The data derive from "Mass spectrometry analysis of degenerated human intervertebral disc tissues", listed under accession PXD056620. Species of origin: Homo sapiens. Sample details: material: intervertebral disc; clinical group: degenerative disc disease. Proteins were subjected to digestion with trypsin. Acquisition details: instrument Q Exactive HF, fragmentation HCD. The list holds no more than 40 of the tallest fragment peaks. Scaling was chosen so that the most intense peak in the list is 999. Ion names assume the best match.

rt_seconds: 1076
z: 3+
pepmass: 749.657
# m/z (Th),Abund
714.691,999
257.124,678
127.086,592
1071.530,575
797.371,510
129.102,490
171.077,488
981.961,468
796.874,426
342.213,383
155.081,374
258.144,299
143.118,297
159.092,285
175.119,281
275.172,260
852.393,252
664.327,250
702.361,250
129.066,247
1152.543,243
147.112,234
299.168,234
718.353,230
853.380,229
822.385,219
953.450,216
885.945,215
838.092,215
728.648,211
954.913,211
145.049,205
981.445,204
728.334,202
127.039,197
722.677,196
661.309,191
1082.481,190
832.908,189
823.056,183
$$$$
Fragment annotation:
147.112: y1
275.172: y2
853.380: y7
981.445: y8
1082.481: y9
661.309: b5
129.102: y1-18
258.144: y2-17
159.092: imm. W
Candidates, best first:
- RDNM(ox)KWC(cam)GTTQNYDADQK	probable, 90%
Formula: C91H139N29O34S2
Calculated monoisotopic mass: 2245.9481 Da
Matched intensity: 19%
From protein: Fibronectin (FN1, P02751)
Location: 440-457
Species: Homo sapiens
Stretches of unproven order: R1-K5, W6-T9, N12-D16